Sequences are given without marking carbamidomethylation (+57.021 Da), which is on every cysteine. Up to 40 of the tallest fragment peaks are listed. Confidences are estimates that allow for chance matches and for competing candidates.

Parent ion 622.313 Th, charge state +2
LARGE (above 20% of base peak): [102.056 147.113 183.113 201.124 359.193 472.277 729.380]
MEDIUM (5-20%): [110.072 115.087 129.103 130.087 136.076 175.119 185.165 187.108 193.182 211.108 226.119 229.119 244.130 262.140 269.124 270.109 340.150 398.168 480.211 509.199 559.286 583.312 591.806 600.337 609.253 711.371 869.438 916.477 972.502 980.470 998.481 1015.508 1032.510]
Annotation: 359.193: y3+, 201.124: a2+, 729.380: y6+, 147.113: y1+, 472.277: y4+, 102.056: a1+, 211.108: b2-H2O+, 869.438: y7-NH3+, 998.481: y8-NH3+, 129.103: y1-H2O+, 600.337: y5+, 229.119: b2+, 262.140: y2+, 1015.508: y8+, 130.087: y1-NH3+, 711.371: y6-H2O+, 340.150: b3-H2O+, 583.312: y5-NH3+, 244.130: y2-H2O+
Shortlist:
1. EVER[Deamidated]EQLPDK	secure
Chemical formula: C52H86N14O21
Calculated mass: 1242.6092 Da
Intensity explained: 67%
Cleavages seen: 7 of 9
Measured neutral mass: 1242.611 Da

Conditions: Sample origin: Homo sapiens. Conditions of this sample: material: saliva; clinical group: healthy; fraction: 2. The proteins had been digested by trypsin. How were the ions fragmented? By HCD.